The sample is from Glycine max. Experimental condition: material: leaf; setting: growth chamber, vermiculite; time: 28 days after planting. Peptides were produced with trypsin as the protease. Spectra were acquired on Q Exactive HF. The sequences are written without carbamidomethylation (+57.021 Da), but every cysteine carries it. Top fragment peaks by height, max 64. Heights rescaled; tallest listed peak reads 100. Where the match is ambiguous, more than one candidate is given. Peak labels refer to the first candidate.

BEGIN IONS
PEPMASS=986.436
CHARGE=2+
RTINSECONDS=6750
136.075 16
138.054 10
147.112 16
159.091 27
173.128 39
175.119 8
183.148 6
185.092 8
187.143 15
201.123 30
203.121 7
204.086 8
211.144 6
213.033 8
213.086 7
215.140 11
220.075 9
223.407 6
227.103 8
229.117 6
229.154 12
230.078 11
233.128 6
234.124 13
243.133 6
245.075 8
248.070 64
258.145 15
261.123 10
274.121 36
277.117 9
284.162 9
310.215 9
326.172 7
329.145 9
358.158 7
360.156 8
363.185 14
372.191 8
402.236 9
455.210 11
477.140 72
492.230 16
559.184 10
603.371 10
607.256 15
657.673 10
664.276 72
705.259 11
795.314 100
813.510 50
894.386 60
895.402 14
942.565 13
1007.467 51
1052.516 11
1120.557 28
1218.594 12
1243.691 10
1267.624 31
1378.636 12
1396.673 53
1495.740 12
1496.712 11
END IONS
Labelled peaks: y1 +K 147.112, y3 +SE 363.185, y4 +E 492.230, y5 +D 607.256, y6 +G 664.276, y7 +M 795.314, y8 +V 894.386, y9 +L 1007.467, y10 +I 1120.557, y11 +F 1267.624, y12 +E 1396.673, y13 +V 1495.740, b2 +SC 248.070, b4 +ND 477.140, b6 +VE 705.259, y2-H2O 258.145, y12-H2O 1378.636, b5-NH3 559.184, a2 220.075, int VE-CO 201.123, int VE 229.117, int ND 230.078, int DE 245.075, int EF 277.117, int NDV 329.145
Proposed peptide: SCNDVEFILVMGDESEK
Est. probability: 0.99
Monoisotopic mass: 1970.8601 Da | Share of listed intensity explained: 60% | Residues whose order the peaks leave open: S1-C2, N3-D4, S15-E16